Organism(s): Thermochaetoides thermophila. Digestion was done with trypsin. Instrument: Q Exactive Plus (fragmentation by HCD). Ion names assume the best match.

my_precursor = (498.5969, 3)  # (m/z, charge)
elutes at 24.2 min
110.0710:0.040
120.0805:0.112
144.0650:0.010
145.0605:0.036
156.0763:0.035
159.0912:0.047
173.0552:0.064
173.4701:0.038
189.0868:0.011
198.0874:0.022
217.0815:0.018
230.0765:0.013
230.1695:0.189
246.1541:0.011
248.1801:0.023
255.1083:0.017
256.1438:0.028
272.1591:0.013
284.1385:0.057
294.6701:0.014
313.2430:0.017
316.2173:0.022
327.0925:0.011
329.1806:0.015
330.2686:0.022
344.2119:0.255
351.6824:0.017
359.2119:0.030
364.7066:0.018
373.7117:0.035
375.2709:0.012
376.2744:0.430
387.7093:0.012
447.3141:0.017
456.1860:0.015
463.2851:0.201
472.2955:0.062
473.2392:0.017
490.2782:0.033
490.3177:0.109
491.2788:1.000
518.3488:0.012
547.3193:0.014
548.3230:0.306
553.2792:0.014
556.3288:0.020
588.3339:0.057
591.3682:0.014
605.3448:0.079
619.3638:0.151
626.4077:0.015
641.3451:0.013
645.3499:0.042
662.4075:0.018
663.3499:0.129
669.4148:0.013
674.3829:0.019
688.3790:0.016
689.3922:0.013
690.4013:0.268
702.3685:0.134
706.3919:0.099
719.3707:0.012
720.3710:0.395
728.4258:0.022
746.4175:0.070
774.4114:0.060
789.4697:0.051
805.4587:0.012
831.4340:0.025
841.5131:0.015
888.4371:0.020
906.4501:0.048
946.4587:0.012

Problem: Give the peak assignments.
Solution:
y1 +K(tmt)	376.2744
y2++ +D	246.1541
y3 +G	548.3230
y4 +D	663.3499
y5 +G	720.3710
y6 +W	906.4501
b1 +(tmt)-N	344.2119
b2 +F	491.2788
b3 +P	588.3339
b4 +W	774.4114
b5 +G	831.4340
b6 +D	946.4587
y5-H2O++	351.6824
y6-H2O	888.4371
a1	316.2173
a2	463.2851
a4	746.4175
internal GD-CO	145.0605
internal GD	173.0552
internal GDG	230.0765
internal PW-CO	256.1438
internal PW	284.1385
internal PWGD	456.1860
F immonium	120.0805
W immonium	159.0912
whole tag	230.1695

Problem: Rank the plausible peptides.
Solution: (tmt)-NFPWGDGDK(tmt)
Posterior probability: 0.99